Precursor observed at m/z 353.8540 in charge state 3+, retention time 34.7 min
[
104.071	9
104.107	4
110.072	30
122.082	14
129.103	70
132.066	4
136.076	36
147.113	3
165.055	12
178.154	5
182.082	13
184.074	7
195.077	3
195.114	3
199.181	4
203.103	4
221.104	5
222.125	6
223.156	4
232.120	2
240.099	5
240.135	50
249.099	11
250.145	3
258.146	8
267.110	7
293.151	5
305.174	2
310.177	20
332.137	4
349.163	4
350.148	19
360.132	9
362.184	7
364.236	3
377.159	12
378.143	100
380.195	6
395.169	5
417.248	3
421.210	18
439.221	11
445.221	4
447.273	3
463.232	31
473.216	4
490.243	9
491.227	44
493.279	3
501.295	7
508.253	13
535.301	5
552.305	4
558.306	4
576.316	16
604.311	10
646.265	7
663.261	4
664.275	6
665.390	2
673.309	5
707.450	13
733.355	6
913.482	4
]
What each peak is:
ion	m/z
b3-NH3	378.143
internal-EK-H2O	240.135
b4-NH3	491.227
immonium Y	136.076
immonium H	110.072
y2	310.177
y3-H2O	421.210
b4	508.253
y1	182.082
b3-H2O	377.159
internal-EH-H2O	249.099
y3	439.221
b5-NH3	604.311
b4-H2O	490.243
internal-EK	258.146
internal-EH	267.110
internal-EHL-H2O	362.184
b6-NH3	733.355
internal-EHL	380.195
b2-H2O	240.099
b3	395.169
y2-NH3	293.151
y4	552.305
y7-H2O	913.482
internal-HLI	364.236
internal-EHLI	493.279
y5	665.390
What it could be: {"QEHLIEKY": 0.99}
Modifications: none
Calculated monoisotopic mass: 1058.5397 Da
Bond coverage: 5 of 7
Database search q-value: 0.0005
Taxon: Homo sapiens
Precursor neutral mass: 1058.540 Da

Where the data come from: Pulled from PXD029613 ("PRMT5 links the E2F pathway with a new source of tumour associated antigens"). This one is from Homo sapiens. The analysis was done without digesting the sample with a protease. Instrument for these spectra: Orbitrap Fusion Lumos.